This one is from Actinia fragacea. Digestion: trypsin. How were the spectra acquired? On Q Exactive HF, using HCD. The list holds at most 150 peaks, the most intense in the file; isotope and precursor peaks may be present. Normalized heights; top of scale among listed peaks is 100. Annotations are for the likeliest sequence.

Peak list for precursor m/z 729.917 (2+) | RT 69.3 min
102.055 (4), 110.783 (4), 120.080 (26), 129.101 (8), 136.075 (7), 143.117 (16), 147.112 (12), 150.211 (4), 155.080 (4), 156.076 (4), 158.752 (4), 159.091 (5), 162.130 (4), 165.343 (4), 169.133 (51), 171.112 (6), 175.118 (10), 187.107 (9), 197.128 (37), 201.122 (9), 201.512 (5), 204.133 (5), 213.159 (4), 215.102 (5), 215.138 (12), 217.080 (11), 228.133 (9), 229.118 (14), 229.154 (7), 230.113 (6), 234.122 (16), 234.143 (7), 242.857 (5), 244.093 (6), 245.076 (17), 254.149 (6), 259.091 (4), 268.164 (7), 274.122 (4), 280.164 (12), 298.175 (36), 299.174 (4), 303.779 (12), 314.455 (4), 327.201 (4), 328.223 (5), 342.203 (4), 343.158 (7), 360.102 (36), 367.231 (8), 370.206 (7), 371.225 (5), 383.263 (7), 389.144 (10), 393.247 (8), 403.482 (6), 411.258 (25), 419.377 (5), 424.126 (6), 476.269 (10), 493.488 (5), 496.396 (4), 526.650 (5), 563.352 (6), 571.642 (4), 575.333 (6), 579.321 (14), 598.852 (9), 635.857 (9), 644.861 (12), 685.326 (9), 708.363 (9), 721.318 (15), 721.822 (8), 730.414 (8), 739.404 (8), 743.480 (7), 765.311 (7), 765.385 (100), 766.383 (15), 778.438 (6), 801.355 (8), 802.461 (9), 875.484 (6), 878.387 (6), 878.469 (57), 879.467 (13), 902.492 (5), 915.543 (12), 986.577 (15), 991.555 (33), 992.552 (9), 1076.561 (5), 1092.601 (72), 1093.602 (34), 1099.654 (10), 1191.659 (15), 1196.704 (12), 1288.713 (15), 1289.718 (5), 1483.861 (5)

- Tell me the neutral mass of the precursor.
  Multiplying (m/z − 1.00728) by 2 gives a neutral mass of 1457.819 Da.

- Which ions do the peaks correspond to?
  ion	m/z
y1 +R	175.12
y5	579.32
y6 +E	708.36
y7 +G	765.39
y8 +I	878.47
y9 +L	991.56
y10 +T	1092.60
y11 +V	1191.66
y12 +P	1288.71
y12++	644.86
b2 +GI	171.11
b3 +P	268.16
b4 +V	367.23
y12-H2O++	635.86
b6-H2O	563.35
a2	143.12
internal PVT-H2O	280.16
internal PVT	298.18
internal TLI	328.22
internal IPVT	411.26
immonium E	102.06
immonium F	120.08
y7 isotope	766.38
y8 isotope	879.47
y9 isotope	992.55
y10 isotope	1093.60
y12 isotope	1289.72

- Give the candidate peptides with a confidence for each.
  1. GIPVTLIGESVFAR (near certain, 99%)

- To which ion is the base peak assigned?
  Peak m/z 765.385 -> y7: the last 7 residues (GESVFAR), charge 1+.

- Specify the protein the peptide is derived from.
  6-phosphogluconate dehydrogenase, decarboxylating (LOC116298045, A0A6P8IBN0, Actinia tenebrosa), residues 276 to 289.

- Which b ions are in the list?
  b2, b3 and b4.

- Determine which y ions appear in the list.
  y1, y5, y6, y7, y8, y9, y10, y11 and y12.